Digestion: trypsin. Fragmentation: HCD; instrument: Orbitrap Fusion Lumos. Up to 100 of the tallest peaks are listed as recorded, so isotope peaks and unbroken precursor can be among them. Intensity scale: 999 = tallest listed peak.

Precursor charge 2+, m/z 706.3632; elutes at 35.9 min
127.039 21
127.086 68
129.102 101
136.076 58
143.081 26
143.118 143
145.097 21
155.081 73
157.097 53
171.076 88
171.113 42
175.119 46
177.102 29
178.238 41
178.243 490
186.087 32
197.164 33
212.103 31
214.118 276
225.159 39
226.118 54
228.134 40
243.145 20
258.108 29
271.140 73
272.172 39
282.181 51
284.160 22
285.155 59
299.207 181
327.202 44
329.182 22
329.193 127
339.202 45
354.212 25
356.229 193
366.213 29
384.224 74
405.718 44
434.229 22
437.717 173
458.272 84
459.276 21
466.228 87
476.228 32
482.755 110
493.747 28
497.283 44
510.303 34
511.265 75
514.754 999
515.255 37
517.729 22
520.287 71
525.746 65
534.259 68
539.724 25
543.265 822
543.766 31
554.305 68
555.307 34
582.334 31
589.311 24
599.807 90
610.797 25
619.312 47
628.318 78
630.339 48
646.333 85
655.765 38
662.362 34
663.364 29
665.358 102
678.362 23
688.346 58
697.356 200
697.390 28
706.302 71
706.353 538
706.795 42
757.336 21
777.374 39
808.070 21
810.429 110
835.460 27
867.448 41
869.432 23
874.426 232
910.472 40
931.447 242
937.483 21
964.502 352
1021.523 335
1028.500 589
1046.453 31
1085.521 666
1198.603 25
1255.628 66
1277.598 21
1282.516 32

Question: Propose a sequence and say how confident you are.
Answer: GVGLGPGPMGLM[+15.9949]GPR, 90%; else GVGLGPGPM[+15.9949]GLMGPR, 5%

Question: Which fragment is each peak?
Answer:
* 127.086 = int GP-CO
* 129.102 = a2
* 143.118 = int GL-CO
* 155.081 = int GP
* 157.097 = b2
* 171.113 = int GL
* 175.119 = y1
* 212.103 = int GPG
* 214.118 = b3
* 228.134 = int GLG
* 272.172 = y2
* 299.207 = a4
* 327.202 = b4
* 329.193 = y3
* 356.229 = a5
* 366.213 = b5-H2O
* 384.224 = b5
* 405.718 = y8-CH4SO 2+
* 434.229 = y9-CH4SO 2+
* 437.717 = y8 2+
* 466.228 = y9 2+
* 476.228 = y4
* 482.755 = y10-CH4SO 2+
* 511.265 = y11-CH4SO 2+
* 514.754 = y10 2+
* 515.255 = y10 2+ iso1
* 520.287 = b7-H2O
* 543.265 = y11 2+
* 543.766 = y11 2+ iso1
* 582.334 = y6-CH4SO
* 589.311 = y5
* 599.807 = y12 2+
* 628.318 = y13 2+
* 646.333 = y6
* 697.356 = precursor-H2O 2+
* 777.374 = y7
* 810.429 = y8-CH4SO
* 867.448 = y9-CH4SO
* 874.426 = y8
* 931.447 = y9
* 964.502 = y10-CH4SO
* 1021.523 = y11-CH4SO
* 1028.500 = y10
* 1085.521 = y11
* 1198.603 = y12
* 1255.628 = y13